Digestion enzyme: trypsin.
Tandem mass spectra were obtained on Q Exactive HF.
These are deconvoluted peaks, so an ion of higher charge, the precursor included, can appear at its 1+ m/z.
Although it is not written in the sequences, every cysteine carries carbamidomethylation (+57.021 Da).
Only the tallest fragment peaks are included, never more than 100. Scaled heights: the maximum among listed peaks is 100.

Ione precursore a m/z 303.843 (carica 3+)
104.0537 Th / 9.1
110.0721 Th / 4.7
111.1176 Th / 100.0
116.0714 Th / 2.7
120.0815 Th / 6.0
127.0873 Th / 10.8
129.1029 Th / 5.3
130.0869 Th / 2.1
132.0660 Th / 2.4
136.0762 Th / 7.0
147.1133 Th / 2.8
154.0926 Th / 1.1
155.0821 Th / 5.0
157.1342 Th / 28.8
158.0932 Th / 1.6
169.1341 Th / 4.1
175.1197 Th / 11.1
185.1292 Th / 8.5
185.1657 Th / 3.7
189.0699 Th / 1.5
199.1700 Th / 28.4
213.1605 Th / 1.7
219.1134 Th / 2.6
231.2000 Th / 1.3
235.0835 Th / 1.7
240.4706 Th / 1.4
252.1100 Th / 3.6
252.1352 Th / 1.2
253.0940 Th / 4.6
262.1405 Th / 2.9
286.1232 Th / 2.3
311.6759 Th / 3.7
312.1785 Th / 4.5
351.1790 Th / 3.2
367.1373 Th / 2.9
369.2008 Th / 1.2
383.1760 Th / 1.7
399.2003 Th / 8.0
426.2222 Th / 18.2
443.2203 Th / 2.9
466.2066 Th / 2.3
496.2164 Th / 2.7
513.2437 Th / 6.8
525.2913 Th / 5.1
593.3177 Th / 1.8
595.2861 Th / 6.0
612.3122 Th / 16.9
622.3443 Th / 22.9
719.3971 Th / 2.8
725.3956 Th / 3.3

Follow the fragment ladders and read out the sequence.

From precursor m/z 303.843 and charge 3+, the neutral mass comes to 908.507 Da.

y ladder, read from the C-terminal end, beginning with water plus a proton (19.018):
y1 147.1133: +128.0955 = K
y2 262.1405: +115.0272 = D
y3 399.2003: +137.0598 = H
y4 513.2437: +114.0434 = N
y5 612.3122: +99.0685 = V
y6 725.3956: +113.0834 = L/I
Difference between MH+ and the last y ion: 184.12 = a gap consistent with A + L/I

Putting the steps together: <184.12>LVNHDK. This is not a full sequence. I and L are not distinguished.

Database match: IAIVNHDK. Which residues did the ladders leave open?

184.12 Da is IA, whose residues add up to 184.121.
The whole peptide comes to 908.508 Da, against 908.507 measured.

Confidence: almost certain
Peak annotations:
147.1133	y1+
262.1405	y2+
399.2003	y3+
513.2437	y4+
612.3122	y5+
725.3956	y6+
185.1292	b2+
129.1029	y1-H2O+
130.0869	y1-NH3+
496.2164	y4-NH3+
595.2861	y5-NH3+
157.1342	a2+
351.1790	internal VNH
367.1373	internal NHD
466.2066	internal VNHD
110.0721	imm H